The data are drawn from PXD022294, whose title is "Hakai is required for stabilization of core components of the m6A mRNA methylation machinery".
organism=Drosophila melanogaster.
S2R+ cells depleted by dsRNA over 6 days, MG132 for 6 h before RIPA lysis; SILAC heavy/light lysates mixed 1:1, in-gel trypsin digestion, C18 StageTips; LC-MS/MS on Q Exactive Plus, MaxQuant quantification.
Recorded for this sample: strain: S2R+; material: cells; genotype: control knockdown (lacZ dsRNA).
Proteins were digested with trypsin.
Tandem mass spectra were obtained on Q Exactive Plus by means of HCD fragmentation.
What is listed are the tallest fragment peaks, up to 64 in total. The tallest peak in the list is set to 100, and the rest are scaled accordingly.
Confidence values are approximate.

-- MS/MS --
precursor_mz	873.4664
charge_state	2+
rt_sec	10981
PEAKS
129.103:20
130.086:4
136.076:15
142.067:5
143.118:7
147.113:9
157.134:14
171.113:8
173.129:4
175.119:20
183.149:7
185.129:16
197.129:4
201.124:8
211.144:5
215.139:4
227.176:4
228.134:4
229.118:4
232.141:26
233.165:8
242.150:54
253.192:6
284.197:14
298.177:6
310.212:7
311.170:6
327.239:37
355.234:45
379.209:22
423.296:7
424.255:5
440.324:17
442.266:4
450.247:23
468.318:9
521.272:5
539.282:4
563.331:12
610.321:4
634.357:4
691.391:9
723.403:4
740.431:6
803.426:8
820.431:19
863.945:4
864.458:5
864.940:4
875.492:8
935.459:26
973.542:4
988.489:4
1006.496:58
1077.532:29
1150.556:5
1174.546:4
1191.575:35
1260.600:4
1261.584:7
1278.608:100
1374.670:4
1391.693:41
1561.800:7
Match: ALGLLSNAADEQLAFGR
P(correct): 99%
Modifications: none | Calculated mass: 1744.9108 Da | Mass error: +4.3 ppm | Matched intensity: 79% | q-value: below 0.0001 | Observed mass: 1744.918 Da
Fragment assignments:
175.119,y1+
232.141,y2+
379.209,y3+
450.247,y4+
563.331,y5+
691.391,y6+
820.431,y7+
935.459,y8+
1006.496,y9+
1077.532,y10+
1191.575,y11+
1278.608,y12+
1391.693,y13+
1561.800,y15+
185.129,b2+
242.150,b3+
355.234,b4+
468.318,b5+
740.431,b8+
988.489,y9-H2O+
1174.546,y11-NH3+
1260.600,y12-H2O+
1261.584,y12-NH3+
1374.670,y13-NH3+
723.403,b8-NH3+
157.134,a2+
327.239,a4+
440.324,a5+
864.458,parent-H2O++
143.118,internal LG-CO
171.113,internal LG
173.129,internal LS-CO
201.124,internal LS
227.176,internal LL
284.197,internal LGL